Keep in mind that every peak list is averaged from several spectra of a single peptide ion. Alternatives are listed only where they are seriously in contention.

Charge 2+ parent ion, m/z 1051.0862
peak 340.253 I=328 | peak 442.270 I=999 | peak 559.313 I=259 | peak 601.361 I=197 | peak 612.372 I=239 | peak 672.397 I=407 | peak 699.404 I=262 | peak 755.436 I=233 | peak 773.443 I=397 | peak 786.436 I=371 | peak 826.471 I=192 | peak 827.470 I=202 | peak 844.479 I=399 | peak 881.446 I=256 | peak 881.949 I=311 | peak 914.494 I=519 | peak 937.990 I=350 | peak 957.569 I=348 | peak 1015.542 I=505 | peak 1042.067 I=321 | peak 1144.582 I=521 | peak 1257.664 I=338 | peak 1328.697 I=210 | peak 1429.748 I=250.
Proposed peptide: LILFGGATAIETGASSGLPGIR - 99%
PTMs: none | Elemental formula: C94H157N25O29 | Calculated monoisotopic mass: 2100.1579 Da | Matched intensity: 97% | Bond coverage: 13 of 21 | Residues whose order the peaks leave open: F4-G6, G13-A14, G17-L18, P19-R22
Peak labels: 340.253 is b3; 442.270 is y4; 601.361 is b6; 612.372 is y6; 672.397 is b7; 699.404 is y7; 755.436 is b8-H2O; 773.443 is b8; 786.436 is y8; 826.471 is b9-H2O; 827.470 is b9-H2O 13C; 844.479 is b9; 881.446 is y19++; 881.949 is y19++ 13C; 914.494 is y10; 937.990 is y20++; 957.569 is b10; 1015.542 is y11; 1042.067 is precursor-H2O++; 1144.582 is y12; 1257.664 is y13; 1328.697 is y14; 1429.748 is y15

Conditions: Material from Zea mays was analysed. Which fragmentation method? CID.